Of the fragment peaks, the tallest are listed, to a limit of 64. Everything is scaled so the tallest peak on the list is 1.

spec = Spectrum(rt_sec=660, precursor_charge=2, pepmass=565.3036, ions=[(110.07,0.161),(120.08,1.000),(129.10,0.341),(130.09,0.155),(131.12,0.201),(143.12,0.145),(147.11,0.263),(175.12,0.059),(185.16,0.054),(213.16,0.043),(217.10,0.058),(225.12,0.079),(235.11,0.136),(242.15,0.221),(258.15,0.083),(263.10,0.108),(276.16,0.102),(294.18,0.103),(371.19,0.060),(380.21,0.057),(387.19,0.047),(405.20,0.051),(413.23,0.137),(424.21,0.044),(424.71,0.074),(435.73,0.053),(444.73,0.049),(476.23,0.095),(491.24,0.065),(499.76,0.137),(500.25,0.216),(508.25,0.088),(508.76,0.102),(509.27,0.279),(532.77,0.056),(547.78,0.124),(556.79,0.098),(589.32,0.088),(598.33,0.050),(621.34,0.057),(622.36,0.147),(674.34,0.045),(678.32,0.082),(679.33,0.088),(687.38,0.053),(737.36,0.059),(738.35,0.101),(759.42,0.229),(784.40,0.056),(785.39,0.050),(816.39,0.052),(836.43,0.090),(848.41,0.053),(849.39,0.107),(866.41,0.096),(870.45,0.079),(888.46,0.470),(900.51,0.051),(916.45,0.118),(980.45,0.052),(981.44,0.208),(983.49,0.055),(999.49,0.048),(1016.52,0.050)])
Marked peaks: 110.07 is immonium H | 120.08 is immonium F | 129.10 is y_1-H2O | 130.09 is y_1-NH3 | 147.11 is y_1 | 225.12 is b_2-NH3 | 242.15 is b_2 | 294.18 is y_2 | 371.19 is b_3 | 380.21 is y_6^2+ | 435.73 is y_7-H2O^2+ | 444.73 is y_7^2+ | 499.76 is y_8-H2O^2+ | 500.25 is y_8-NH3^2+ | 508.25 is b_4 | 508.76 is y_8^2+ | 509.27 is y_4 | 556.79 is precursor-NH3^2+ | 621.34 is b_5 | 622.36 is y_5 | 759.42 is y_6 | 836.43 is b_7 | 870.45 is y_7-H2O | 888.46 is y_7 | 983.49 is b_8 | 999.49 is y_8-NH3 | 1016.52 is y_8
Putative peptide: LQEHLSQFK [confident, 99%]
Mods: none | Precursor error: -0.1 ppm | Observed mass: 1128.593 Da | Stretches of unproven order: S6-Q7

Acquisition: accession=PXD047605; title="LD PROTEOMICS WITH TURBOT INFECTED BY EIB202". Sample: Scophthalmus maximus. Experimental condition: material: liver lipid droplets; time: 48 hours post-injection; treatment: PBS injection (control). Proteins were digested with trypsin. Note that the data were acquired on Q Exactive HF with HCD fragmentation.